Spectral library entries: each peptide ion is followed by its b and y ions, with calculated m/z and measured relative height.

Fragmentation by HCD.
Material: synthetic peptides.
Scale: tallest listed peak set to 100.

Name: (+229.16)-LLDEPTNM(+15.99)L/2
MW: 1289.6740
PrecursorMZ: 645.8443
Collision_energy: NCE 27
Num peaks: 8
279.137 40 y2
343.254 13 b1
393.180 19 y3
456.338 11 b2
591.281 29 y5
700.408 100 b4
898.508 31 b6
1012.551 38 b7

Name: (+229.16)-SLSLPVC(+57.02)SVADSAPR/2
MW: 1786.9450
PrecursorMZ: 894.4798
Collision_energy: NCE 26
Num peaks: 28
175.119 4 y1
272.172 9 y2
317.202 21 b1
343.209 4 y3
430.241 100 y4
517.318 38 b3
545.268 4 y5
579.782 1 y11++
616.305 4 y6
630.402 94 b4
636.324 2 y12++
715.373 3 y7
727.455 1 b5
802.405 5 y8
826.524 10 b6
962.436 8 y9
986.554 5 b7
1061.504 3 y10
1073.586 3 b8
1158.557 82 y11
1172.655 3 b9
1243.692 3 b10
1271.641 9 y12
1358.719 52 b11
1445.751 12 b12
1471.757 7 y14
1516.788 6 b13
1613.841 1 b14

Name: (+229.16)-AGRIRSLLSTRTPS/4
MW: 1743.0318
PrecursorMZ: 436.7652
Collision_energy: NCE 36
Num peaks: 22
203.103 72 y2
257.669 22 b3++
261.843 33 b5+++
290.854 28 b6+++
301.207 28 b1
304.150 11 y3
328.549 17 b7+++
358.229 11 b2
366.243 22 b8+++
381.211 6 y7++
395.254 11 b9+++
428.936 11 b10+++
435.777 11 b6++
460.251 11 y4
480.970 6 b11+++
492.319 11 b7++
514.653 89 b12+++
559.320 11 y10++
561.299 44 y5
615.862 11 y11++
648.331 100 y6
761.415 17 y7

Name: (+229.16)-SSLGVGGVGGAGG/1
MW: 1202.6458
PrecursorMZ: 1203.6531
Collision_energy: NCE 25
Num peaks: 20
317.202 9 b1
318.141 2 y5
404.234 13 b2
417.209 2 y6
474.231 3 y7
517.318 37 b3
531.252 8 y8
574.340 29 b4
630.321 4 y9
673.408 100 b5
687.342 13 y10
730.430 32 b6
787.451 34 b7
800.426 7 y11
886.520 93 b8
887.458 9 y12
943.541 26 b9
1000.562 27 b10
1071.600 55 b11
1128.621 20 b12

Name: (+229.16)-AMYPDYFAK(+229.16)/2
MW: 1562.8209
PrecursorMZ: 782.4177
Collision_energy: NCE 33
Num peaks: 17
301.207 48 b1
376.276 30 y1
432.248 78 b2
447.313 27 y2
485.266 2 y6++
566.797 2 y7++
594.381 19 y3
595.311 72 b3
757.445 53 y4
807.391 52 b5
872.472 7 y5
969.524 100 y6
970.454 18 b6
1117.523 13 b7
1132.588 24 y7
1188.560 8 b8
1263.628 17 y8

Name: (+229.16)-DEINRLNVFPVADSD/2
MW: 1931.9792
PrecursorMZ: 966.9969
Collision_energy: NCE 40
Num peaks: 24
134.045 8 y1
221.077 37 y2
336.104 4 y3
345.197 60 b1
407.141 4 y4
474.240 55 b2
542.801 100 b7++
587.324 37 b3
592.335 46 b8++
603.262 17 y6
665.869 75 b9++
701.367 18 b4
714.396 56 b10++
763.930 21 b11++
799.449 10 b12++
856.962 23 b13++
857.468 27 b5
900.478 3 b14++
970.552 3 b6
1084.595 17 b7
1183.663 14 b8
1330.732 12 b9
1459.754 3 y13
1588.797 4 y14

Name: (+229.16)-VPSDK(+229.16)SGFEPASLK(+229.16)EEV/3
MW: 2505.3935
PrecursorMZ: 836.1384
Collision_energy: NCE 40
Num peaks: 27
118.086 1 y1
329.239 100 b1
426.291 2 b2
493.308 3 b5++
513.323 2 b3
536.824 2 b6++
565.335 8 b7++
628.350 23 b4
638.869 7 b8++
703.390 15 b9++
733.429 16 y4
751.916 3 b10++
787.435 4 b11++
830.951 4 b12++
846.513 7 y5
887.493 2 b13++
933.545 10 y6
940.032 8 y13++
1004.583 5 y7
1041.062 2 y15++
1089.588 14 y16++
1101.635 29 y8
1230.678 3 y9
1377.746 2 y10
1405.773 3 b9
1434.768 3 y11
1521.800 3 y12

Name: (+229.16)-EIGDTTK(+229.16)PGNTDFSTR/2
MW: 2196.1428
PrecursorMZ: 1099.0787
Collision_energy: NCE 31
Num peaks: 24
175.119 14 y1
276.167 4 y2
359.213 28 b1
363.199 5 y3
472.297 18 b2
510.267 100 y4
644.345 68 b4
676.362 6 y10++
726.886 4 y11++
736.411 5 b10++
745.393 8 b5
777.410 82 y12++
844.449 12 b12++
846.441 11 b6
863.434 13 y14++
919.976 45 y15++
994.459 69 y9
1012.023 7 b15++
1203.698 48 b7
1452.764 8 y11
1553.812 34 y12
1687.890 26 b12
1725.860 6 y14
1838.945 6 y15

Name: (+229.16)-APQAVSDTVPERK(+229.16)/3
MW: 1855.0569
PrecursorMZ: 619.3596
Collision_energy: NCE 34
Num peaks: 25
266.692 11 y2++
301.207 46 b1
376.276 5 y1
379.740 10 y4++
429.274 3 y5++
479.798 100 y6++
526.319 5 b3
532.377 1 y2
537.311 2 y7++
580.827 4 y8++
597.356 11 b4
630.361 4 y9++
665.880 7 y10++
696.424 8 b5
729.909 4 y11++
740.901 3 b12++
758.472 8 y4
778.436 66 y12++
783.456 1 b6
857.541 1 y5
898.483 21 b7
958.588 2 y6
999.531 3 b8
1098.599 2 b9
1160.647 2 y8

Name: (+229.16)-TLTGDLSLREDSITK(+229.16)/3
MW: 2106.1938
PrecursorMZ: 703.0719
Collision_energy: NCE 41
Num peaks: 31
331.218 32 b1
376.276 26 y1
444.302 19 b2
477.323 43 y2
539.309 3 y7++
545.350 12 b3
590.407 12 y3
593.853 5 b9++
595.851 3 y8++
602.371 8 b4
639.367 4 y9++
658.375 3 b10++
677.440 51 y4
695.909 54 y10++
715.888 34 b11++
717.398 100 b5
753.422 2 y11++
759.404 5 b12++
781.933 5 y12++
792.466 14 y5
815.946 4 b13++
830.482 19 b6
832.457 12 y13++
866.470 4 b14++
888.999 9 y14++
917.514 27 b7
921.509 22 y6
1030.598 6 b8
1277.726 2 y9
1430.769 2 b11
1505.837 2 y11

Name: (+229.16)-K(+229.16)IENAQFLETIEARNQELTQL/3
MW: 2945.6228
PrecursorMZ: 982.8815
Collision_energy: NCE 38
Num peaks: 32
132.102 4 y1
260.160 5 y2
294.218 4 b1++
350.760 4 b2++
361.208 3 y3
415.281 14 b3++
472.302 25 b4++
507.821 31 b5++
571.850 100 b6++
587.428 18 b1
645.385 50 b7++
700.512 5 b2
701.927 17 b8++
766.448 15 b9++
816.972 6 b10++
829.555 6 b3
938.035 2 b12++
943.598 9 b4
1001.537 2 y8
1002.523 3 y17++
1014.635 9 b5
1051.604 2 b14++
1072.575 9 y9
1108.626 3 b15++
1142.693 10 b6
1201.617 8 y10
1237.176 9 b17++
1289.762 4 b7
1293.718 3 b18++
1314.701 4 y11
1415.749 7 y12
1544.792 4 y13